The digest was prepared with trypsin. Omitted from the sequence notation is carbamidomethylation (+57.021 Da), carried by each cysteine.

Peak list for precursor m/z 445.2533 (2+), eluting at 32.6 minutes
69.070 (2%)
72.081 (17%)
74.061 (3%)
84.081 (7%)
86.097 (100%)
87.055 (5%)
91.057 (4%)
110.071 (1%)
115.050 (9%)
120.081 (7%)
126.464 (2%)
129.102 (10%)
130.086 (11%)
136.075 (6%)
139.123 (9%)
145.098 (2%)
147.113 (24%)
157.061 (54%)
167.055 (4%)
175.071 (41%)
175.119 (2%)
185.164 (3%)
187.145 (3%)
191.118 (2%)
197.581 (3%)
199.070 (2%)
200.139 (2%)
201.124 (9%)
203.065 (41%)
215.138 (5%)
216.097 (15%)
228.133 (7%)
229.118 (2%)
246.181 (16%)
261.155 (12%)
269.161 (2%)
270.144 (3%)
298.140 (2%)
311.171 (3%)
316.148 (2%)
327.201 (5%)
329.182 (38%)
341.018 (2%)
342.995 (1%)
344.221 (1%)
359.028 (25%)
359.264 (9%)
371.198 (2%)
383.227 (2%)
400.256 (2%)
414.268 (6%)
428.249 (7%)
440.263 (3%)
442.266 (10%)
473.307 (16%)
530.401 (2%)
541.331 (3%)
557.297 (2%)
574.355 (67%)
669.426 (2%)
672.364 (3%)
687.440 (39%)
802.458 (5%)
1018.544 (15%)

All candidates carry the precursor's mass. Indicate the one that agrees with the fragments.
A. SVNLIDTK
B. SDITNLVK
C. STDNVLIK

B, i.e. SDITNLVK.

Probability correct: 0.99
Annotated peaks:
ion	m/z
Imm-L/I	86.097
y5	574.355
b2	203.065
a2	175.071
y6	687.440
int ITN	329.182
y1	147.113
Imm-V	72.081
y4	473.307
y2	246.181
int TN	216.097
y1-NH3	130.086
y1-H2O	129.102
int ITNL	442.266
int DI-CO	201.124
y3	359.264
Imm-K-NH3	84.081
int TNLV	428.249
int NL	228.133
y7	802.458
Imm-N	87.055
int NLV	327.201
int IT	215.138
Imm-T	74.061
int IT-CO	187.145
int ITN-H2O	311.171
int NL-CO	200.139
int DI	229.118
b3	316.148
b3-H2O	298.140
y6-H2O	669.426
y6²⁺	344.221